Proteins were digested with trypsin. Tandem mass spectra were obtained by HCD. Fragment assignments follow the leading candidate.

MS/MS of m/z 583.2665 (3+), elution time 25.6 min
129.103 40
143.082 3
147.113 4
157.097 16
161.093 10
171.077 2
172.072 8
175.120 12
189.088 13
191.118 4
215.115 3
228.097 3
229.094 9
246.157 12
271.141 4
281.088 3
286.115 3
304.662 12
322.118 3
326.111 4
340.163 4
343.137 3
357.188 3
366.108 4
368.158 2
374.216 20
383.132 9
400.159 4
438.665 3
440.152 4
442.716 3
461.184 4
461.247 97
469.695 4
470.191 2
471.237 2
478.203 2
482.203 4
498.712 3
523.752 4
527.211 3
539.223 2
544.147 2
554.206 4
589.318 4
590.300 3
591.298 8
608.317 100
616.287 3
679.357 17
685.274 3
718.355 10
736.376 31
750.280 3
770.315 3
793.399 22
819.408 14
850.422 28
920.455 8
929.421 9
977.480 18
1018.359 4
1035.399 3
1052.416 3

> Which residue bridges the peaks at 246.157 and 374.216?
gap=128.059; residue=glutamine (Q); residue mass=128.059

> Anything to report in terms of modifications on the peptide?
Negative.

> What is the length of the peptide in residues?
It contains 20 residues.

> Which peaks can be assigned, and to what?
175.120: y1, 246.157: y2, 374.216: y3, 461.247: y4, 608.317: y5, 304.662: y5(2+), 679.357: y6, 736.376: y7, 793.399: y8, 850.422: y9, 157.097: b2, 271.141: b4, 357.188: y3-NH3, 616.287: y14-H2O(2+), 368.158: b5-NH3, 482.203: b6-NH3, 539.223: b7-NH3, 1052.416: b14-NH3, 129.103: a2, 172.072: internal GN, 229.094: internal NN, 286.115: internal GNN, 343.137: internal GGNN

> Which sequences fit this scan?
GVGGNNGGNGNGGGAFSQAR
Conf.: confident, 99%
Competing matches: nothing close

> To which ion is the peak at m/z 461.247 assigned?
mz=461.247; ion=y4; description=the last 4 residues (SQAR), charge 1+

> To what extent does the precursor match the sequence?
The theoretical m/z is 583.2667, which gives an error of -0.3 ppm.

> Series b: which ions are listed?
b2 and b4.